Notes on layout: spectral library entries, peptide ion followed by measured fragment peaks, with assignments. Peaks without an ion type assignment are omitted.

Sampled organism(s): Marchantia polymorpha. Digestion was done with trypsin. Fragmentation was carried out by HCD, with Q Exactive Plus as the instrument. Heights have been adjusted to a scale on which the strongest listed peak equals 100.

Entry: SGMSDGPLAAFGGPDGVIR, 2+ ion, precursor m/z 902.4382
104.053   23 "Imm-M", 120.081   21 "Imm-F", 155.081   6 "int GP", 175.119   20 "y1", 183.149   8 "int PL-CO"
185.164   5 "int VI-CO", 211.144   7 "int PL", 213.159   5 "int VI", 219.080   5 "int MS", 268.165   5 "int GPL"
276.100   10 "b3", 288.202   11 "y2", 353.217   7 "int PLAA", 444.291   29 "y4", 460.149   6 "b5-H2O"
478.161   5 "b5", 517.169   8 "b6-H2O", 635.348   12 "y13++", 656.373   11 "y6", 663.860   5 "y14++"
664.361   6 "y14++ isotope", 713.395   19 "y7", 727.296   9 "b8-H2O", 745.314   8 "b8", 770.414   56 "y8"
798.346   13 "b9-H2O", 816.351   12 "b9", 869.381   6 "b10-H2O", 887.387   6 "b10", 917.481   70 "y9"
988.516   100 "y10", 1059.555   49 "y11", 1269.691   28 "y13", 1326.712   26 "y14", 1528.752   5 "y16"
P(correct): 99%

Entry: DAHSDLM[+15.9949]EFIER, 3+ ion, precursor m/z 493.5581
102.055   27 "Imm-E", 110.071   29 "Imm-H", 112.087   7 "Imm-R-NH3", 120.081   100 "Imm-F", 159.076   15 "a2"
175.118   74 "y1", 277.083   7 "int M[+15.9949]E", 282.659   7 "y4++", 287.134   9 "y2-NH3", 304.160   40 "y2"
324.129   24 "b3", 340.123   7 "int HSD", 393.654   8 "b7++", 411.160   8 "b4", 412.182   13 "y6-NH3++"
417.243   91 "y3", 424.151   7 "int M[+15.9949]EF", 472.226   25 "prec-CH4SO+++", 526.190   44 "b5", 564.312   70 "y4"
639.271   79 "b6", 675.341   21 "y5-H2O", 693.354   82 "y5", 786.307   15 "b7", 915.346   21 "b8"
P(correct): 99%

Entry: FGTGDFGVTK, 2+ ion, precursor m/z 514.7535
120.081   100 "Imm-F", 129.102   6 "y1-H2O", 147.112   10 "y1", 177.101   9 "a2", 205.097   18 "b2"
248.160   8 "y2", 403.705   5 "y8-H2O++", 404.251   7 "y4", 432.216   21 "y9-H2O++", 505.747   13 "prec-H2O++"
551.318   12 "y5", 666.342   8 "y6", 723.361   15 "y7", 824.409   15 "y8", 881.435   24 "y9"
P(correct): 90%